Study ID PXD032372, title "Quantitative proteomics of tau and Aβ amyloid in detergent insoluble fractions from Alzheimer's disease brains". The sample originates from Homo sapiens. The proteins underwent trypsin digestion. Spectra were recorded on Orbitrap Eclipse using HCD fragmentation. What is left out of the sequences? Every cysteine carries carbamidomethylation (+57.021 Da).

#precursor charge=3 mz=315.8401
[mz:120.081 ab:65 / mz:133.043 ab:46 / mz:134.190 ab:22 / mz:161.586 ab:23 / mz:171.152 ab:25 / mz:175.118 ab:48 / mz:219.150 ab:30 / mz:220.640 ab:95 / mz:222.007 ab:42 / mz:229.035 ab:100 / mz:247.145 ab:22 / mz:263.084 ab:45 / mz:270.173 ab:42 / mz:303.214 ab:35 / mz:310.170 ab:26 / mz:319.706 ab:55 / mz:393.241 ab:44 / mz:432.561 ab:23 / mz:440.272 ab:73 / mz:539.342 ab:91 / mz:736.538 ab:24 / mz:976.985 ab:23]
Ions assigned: {"y1": 175.12, "y2": 303.21, "y3": 440.27, "y3^2": 220.64, "y4": 539.34, "y4^2": 270.17, "y5^2": 319.71, "y6^2": 393.24, "a1": 133.04, "FV-CO internal": 219.15, "FV internal": 247.15, "immonium F": 120.08}
Top hit: CFVVHKR (prob. 0.99)
Modifications: only the fixed ones; Formula: C42H68N14O9S; Calculated mass: 944.5014 Da; Mass error: -3.1 ppm; Intensity explained: 65%; Bond coverage: 6 of 6; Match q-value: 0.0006; Precursor neutral mass: 944.498 Da